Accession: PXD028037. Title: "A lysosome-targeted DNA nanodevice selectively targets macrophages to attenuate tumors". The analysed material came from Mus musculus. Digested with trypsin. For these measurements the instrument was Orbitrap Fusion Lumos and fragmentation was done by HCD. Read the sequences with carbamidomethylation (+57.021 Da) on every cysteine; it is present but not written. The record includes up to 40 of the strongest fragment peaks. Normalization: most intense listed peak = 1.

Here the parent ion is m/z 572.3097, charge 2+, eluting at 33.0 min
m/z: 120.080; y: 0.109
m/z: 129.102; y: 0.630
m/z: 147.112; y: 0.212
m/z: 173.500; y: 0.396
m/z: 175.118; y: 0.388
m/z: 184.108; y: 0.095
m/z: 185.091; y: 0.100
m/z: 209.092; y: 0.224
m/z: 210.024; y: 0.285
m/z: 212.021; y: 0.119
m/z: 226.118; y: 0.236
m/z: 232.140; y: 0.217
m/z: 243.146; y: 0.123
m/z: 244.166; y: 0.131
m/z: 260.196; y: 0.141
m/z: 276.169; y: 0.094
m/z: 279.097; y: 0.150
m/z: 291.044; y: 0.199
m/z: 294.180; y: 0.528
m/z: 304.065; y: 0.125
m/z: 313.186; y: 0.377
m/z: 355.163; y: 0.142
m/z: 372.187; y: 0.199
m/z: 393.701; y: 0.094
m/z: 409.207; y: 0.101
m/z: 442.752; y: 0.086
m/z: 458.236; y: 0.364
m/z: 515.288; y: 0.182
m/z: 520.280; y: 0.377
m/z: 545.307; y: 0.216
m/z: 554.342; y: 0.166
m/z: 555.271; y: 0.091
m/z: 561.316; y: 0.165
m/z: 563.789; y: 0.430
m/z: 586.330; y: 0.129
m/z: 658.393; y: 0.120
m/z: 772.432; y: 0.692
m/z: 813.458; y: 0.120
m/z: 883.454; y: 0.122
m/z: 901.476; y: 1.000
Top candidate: NKENLEQLR (uncertain); alternatively NKENIEQLR (uncertain)
These differ only by I and L, which have the same mass.
Neutral mass: 1142.605 Da
Assigned peaks (best match):
m/z: 120.080; y: 0.109; ion: ?
m/z: 129.102; y: 0.630; ion: ?
m/z: 147.112; y: 0.212; ion: ?
m/z: 173.500; y: 0.396; ion: ?
m/z: 175.118; y: 0.388; ion: y1
m/z: 184.108; y: 0.095; ion: ?
m/z: 185.091; y: 0.100; ion: ?
m/z: 209.092; y: 0.224; ion: ?
m/z: 210.024; y: 0.285; ion: ?
m/z: 212.021; y: 0.119; ion: ?
m/z: 226.118; y: 0.236; ion: b2-NH3
m/z: 232.140; y: 0.217; ion: ?
m/z: 243.146; y: 0.123; ion: b2
m/z: 244.166; y: 0.131; ion: ?
m/z: 260.196; y: 0.141; ion: ?
m/z: 276.169; y: 0.094; ion: ?
m/z: 279.097; y: 0.150; ion: ?
m/z: 291.044; y: 0.199; ion: ?
m/z: 294.180; y: 0.528; ion: ?
m/z: 304.065; y: 0.125; ion: ?
m/z: 313.186; y: 0.377; ion: ?
m/z: 355.163; y: 0.142; ion: b3-NH3
m/z: 372.187; y: 0.199; ion: b3
m/z: 393.701; y: 0.094; ion: ?
m/z: 409.207; y: 0.101; ion: ?
m/z: 442.752; y: 0.086; ion: ?
m/z: 458.236; y: 0.364; ion: ?
m/z: 515.288; y: 0.182; ion: y8 2+
m/z: 520.280; y: 0.377; ion: ?
m/z: 545.307; y: 0.216; ion: y4
m/z: 554.342; y: 0.166; ion: ?
m/z: 555.271; y: 0.091; ion: ?
m/z: 561.316; y: 0.165; ion: ?
m/z: 563.789; y: 0.430; ion: ?
m/z: 586.330; y: 0.129; ion: ?
m/z: 658.393; y: 0.120; ion: y5
m/z: 772.432; y: 0.692; ion: y6
m/z: 813.458; y: 0.120; ion: ?
m/z: 883.454; y: 0.122; ion: y7-H2O
m/z: 901.476; y: 1.000; ion: y7